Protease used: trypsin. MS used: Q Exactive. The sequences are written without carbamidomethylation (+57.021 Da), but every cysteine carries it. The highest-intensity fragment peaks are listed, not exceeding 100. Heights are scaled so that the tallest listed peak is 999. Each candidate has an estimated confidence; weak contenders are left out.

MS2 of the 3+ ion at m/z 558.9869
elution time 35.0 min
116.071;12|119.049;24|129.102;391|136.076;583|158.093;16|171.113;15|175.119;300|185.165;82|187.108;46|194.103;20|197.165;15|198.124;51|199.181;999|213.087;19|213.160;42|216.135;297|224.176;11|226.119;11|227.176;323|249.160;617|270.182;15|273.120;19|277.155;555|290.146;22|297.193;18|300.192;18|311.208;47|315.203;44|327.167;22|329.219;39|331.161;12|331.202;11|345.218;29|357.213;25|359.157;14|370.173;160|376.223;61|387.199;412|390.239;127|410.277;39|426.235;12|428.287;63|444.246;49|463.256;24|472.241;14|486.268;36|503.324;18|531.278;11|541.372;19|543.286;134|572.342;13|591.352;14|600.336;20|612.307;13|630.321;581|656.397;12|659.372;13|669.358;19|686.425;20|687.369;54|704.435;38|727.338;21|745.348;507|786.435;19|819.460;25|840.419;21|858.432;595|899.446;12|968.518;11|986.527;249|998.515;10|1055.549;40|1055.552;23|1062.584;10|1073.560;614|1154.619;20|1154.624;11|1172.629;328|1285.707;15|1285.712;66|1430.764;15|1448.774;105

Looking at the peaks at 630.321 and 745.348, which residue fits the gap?
Gap of 115.027 observed, consistent with residue mass 115.027 for aspartate (D).

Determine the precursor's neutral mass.
Neutral mass = 3 × (m/z − 1.00728) = 1673.939 Da.

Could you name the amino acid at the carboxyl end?
Arginine (R)

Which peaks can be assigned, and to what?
[(175.119, "y1 +R"), (290.146, "y2 +D"), (387.199, "y3 +P"), (194.103, "y3^2"), (486.268, "y4 +V"), (543.286, "y5 +G"), (630.321, "y6 +S"), (745.348, "y7 +D"), (858.432, "y8 +L"), (986.527, "y9 +K"), (1073.560, "y10 +S"), (1172.629, "y11 +V"), (1285.712, "y12 +L"), (1448.774, "y13 +Y"), (227.176, "b2 +LI"), (390.239, "b3 +Y"), (503.324, "b4 +L"), (158.093, "y1-NH3"), (273.120, "y2-NH3"), (370.173, "y3-NH3"), (612.307, "y6-H2O"), (727.338, "y7-H2O"), (840.419, "y8-H2O"), (968.518, "y9-H2O"), (1055.549, "y10-H2O"), (1154.619, "y11-H2O"), (1430.764, "y13-H2O"), (199.181, "a2"), (185.165, "int(LV-CO)"), (187.108, "int(VS)"), (198.124, "int(SK-H2O)"), (213.087, "int(PD)"), (213.160, "int(LV)"), (216.135, "int(SK)"), (249.160, "int(IY-CO)"), (277.155, "int(IY)"), (297.193, "int(VSK-H2O)"), (300.192, "int(LVS)"), (311.208, "int(SKL-H2O)"), (315.203, "int(VSK)"), (329.219, "int(SKL)"), (357.213, "int(KLD)"), (359.157, "int(DSGV)"), (376.223, "int(YLV)"), (428.287, "int(LVSK)"), (444.246, "int(SKLD)"), (463.256, "int(YLVS)"), (136.076, "imm(Y)")]

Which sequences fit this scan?
LIYLVSKLDSGVPDR
Probability correct: 99%

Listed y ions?
y1, y2, y3, y4, y5, y6, y7, y8, y9, y10, y11, y12 and y13.

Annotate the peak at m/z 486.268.
m/z 486.268: y4, the last 4 residues (VPDR), charge 1+.